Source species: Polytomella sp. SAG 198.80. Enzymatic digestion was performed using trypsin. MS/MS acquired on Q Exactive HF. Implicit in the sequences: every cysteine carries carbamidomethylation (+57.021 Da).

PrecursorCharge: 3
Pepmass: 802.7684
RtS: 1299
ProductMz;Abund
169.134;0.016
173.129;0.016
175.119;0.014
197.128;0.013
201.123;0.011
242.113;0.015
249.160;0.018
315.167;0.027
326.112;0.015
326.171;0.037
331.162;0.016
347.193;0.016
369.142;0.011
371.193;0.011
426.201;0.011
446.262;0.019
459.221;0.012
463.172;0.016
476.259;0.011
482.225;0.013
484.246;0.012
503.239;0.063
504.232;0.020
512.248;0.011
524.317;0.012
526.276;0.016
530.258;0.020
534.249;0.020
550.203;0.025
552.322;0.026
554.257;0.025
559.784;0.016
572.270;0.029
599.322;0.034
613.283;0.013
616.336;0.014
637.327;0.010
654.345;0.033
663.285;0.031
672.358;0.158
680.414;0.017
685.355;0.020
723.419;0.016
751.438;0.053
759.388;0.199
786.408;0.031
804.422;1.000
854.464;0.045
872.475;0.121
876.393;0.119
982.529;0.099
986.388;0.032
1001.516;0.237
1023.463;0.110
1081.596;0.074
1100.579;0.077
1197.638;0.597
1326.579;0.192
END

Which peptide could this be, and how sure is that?
STAAQAKPVQVQPVEISPEVAEK
Match confidence: secure, 99%
Competing matches: nothing close

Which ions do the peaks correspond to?
y(3) (347.19), y(4) (446.26), y(6) (672.36), y(7) (759.39), y(8) (872.48), y(9) (1001.52), y(10) (1100.58), y(11) (1197.64), y(11)^2 (599.32), b(4) (331.16), b(5) (459.22), b(6) (530.26), b(10) (982.53), b(11) (1081.60), y(6)-H2O (654.35), y(7)-H2O^2 (371.19), b(3)-H2O (242.11), b(6)-H2O (512.25), int(PV-CO) (169.13), int(IS-CO) (173.13), int(PV) (197.13), int(IS) (201.12), int(PVE) (326.17)

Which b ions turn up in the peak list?
b4, b5, b6, b10 and b11.

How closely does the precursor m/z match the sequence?
Expected m/z 802.7673; deviation +1.3 ppm.